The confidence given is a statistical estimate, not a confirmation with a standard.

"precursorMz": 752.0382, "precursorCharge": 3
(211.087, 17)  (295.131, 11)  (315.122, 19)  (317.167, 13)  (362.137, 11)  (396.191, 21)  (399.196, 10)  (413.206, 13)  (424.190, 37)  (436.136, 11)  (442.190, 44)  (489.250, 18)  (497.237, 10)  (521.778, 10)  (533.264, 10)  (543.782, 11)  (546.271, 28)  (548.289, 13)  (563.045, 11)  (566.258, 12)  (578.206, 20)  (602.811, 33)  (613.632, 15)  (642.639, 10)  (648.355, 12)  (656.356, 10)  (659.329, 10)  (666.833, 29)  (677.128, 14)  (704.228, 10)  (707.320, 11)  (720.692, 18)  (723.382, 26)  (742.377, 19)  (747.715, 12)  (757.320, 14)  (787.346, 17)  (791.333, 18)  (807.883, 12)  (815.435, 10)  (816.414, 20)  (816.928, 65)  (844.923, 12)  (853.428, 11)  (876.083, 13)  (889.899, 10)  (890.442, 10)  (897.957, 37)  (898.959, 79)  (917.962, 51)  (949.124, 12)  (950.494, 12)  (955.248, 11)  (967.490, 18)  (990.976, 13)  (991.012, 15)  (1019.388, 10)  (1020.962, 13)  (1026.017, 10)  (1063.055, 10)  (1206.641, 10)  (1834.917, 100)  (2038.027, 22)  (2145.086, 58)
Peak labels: 602.811 -> y11 2+, 666.833 -> y12 2+ +Q, 723.382 -> y13 2+ +I, 816.414 -> y14 2+ +W, 897.957 -> y15 2+ +Y, 991.012 -> y17 2+ +SV, 2038.027 -> y18 +G, 442.190 -> b5-H2O, 791.333 -> b7-H2O
Candidate: ESGSVYWIQDLNDSANLSKK, high, 90%
PTMs: none
Precursor error: +0.6 ppm
Intensity explained: 19%
Cleavages seen: 7 of 19
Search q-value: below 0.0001
Source protein: Beta-barrel assembly machine (BAM) protein BamB (bamB, A0A0H3C8T6)
Taxon: Caulobacter vibrioides
Neutral mass: 2253.093 Da
Order not fixed by the main ion series: E1-S2, S4-V5, D10-K20

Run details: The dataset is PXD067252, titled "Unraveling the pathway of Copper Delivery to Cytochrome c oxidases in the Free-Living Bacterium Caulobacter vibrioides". Sample species: Caulobacter vibrioides NA1000. The sample: strain: NA1000; material: whole cells. Digested with trypsin. Which instrument? timsTOF Pro.